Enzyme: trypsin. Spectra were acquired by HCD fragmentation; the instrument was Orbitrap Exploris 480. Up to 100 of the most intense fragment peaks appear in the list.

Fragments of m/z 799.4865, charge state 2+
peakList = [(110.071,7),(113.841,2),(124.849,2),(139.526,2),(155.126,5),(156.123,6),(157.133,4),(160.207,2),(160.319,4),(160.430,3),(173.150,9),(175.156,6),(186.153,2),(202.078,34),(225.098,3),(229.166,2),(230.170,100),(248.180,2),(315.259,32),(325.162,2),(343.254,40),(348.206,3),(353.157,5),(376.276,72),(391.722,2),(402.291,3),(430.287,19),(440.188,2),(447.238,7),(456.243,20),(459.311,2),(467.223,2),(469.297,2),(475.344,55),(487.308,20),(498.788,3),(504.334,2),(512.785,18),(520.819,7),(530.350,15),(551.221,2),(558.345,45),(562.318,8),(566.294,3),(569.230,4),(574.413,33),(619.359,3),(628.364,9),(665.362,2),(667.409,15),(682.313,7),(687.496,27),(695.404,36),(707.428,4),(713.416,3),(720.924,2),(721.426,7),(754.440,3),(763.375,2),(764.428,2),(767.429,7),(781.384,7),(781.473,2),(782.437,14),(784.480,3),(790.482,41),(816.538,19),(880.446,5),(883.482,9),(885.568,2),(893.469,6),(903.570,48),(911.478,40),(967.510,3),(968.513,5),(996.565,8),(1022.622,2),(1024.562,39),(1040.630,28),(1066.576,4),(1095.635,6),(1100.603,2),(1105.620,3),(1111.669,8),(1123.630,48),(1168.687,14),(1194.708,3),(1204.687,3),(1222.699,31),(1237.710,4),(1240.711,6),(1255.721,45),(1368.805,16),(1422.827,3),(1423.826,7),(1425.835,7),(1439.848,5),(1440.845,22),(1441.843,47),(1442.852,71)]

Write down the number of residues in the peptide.
Number of residues: 11.

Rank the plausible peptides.
(+229.16)-ISGAHSELVVK(+229.16) - very high

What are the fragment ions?
| m/z | ion |
|---|---|
| 376.28 | y1 |
| 475.34 | y2 |
| 574.41 | y3 |
| 687.50 | y4 |
| 816.54 | y5 |
| 903.57 | y6 |
| 1040.63 | y7 |
| 520.82 | y7²⁺ |
| 1111.67 | y8 |
| 1168.69 | y9 |
| 1255.72 | y10 |
| 628.36 | y10²⁺ |
| 343.25 | b1 |
| 430.29 | b2 |
| 487.31 | b3 |
| 558.35 | b4 |
| 695.40 | b5 |
| 348.21 | b5²⁺ |
| 782.44 | b6 |
| 391.72 | b6²⁺ |
| 911.48 | b7 |
| 456.24 | b7²⁺ |
| 1024.56 | b8 |
| 512.79 | b8²⁺ |
| 1123.63 | b9 |
| 562.32 | b9²⁺ |
| 1222.70 | b10 |
| 885.57 | y6-H2O |
| 1022.62 | y7-H2O |
| 1237.71 | y10-H2O |
| 619.36 | y10-H2O²⁺ |
| 469.30 | b3-H2O |
| 764.43 | b6-H2O |
| 893.47 | b7-H2O |
| 447.24 | b7-H2O²⁺ |
| 1105.62 | b9-H2O |
| 1204.69 | b10-H2O |
| 315.26 | a1 |
| 402.29 | a2 |
| 459.31 | a3 |
| 530.35 | a4 |
| 667.41 | a5 |
| 754.44 | a6 |
| 883.48 | a7 |
| 996.57 | a8 |
| 1095.64 | a9 |
| 1194.71 | a10 |
| 790.48 | precursor-H2O²⁺ |
| 225.10 | internal HS |
| 353.16 | internal SGAH |
| 467.22 | internal HSEL |
| 110.07 | immonium H |
| 230.17 | tag ion |

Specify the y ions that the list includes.
y1, y2, y3, y4, y5, y6, y7, y8, y9 and y10.

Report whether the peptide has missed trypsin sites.
Zero missed sites.